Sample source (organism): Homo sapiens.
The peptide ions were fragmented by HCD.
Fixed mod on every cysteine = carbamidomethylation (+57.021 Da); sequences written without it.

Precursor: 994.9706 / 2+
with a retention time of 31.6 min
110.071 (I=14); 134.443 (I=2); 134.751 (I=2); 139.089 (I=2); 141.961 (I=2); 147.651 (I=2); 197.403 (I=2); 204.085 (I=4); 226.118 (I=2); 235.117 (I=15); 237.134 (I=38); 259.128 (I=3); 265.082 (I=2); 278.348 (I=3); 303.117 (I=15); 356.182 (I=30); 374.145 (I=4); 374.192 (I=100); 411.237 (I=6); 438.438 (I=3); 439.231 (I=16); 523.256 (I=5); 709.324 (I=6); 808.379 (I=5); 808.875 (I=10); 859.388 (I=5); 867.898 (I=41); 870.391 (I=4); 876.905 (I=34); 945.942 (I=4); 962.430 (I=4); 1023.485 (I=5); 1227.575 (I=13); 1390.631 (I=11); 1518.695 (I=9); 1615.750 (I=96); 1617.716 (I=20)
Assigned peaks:
  523.256 y4
  709.324 y6
  1023.485 y9
  1227.575 y11
  1390.631 y12
  1518.695 y13
  1615.750 y14
  808.379 y14++
  876.905 y15++
  237.134 b2
  374.192 b3
  867.898 y15-H2O++
  356.182 b3-H2O
  870.391 b15-H2O++
  226.118 int(PQ)
  235.117 int(HP)
  110.071 Imm-H
Call: VHHPQYGFSVQGEYQGR - 99%
Calculated mass: 1987.9289 Da
Error: -1.1 ppm
Cleavages seen: 8 of 16
Organism: Homo sapiens
Observed mass: 1987.927 Da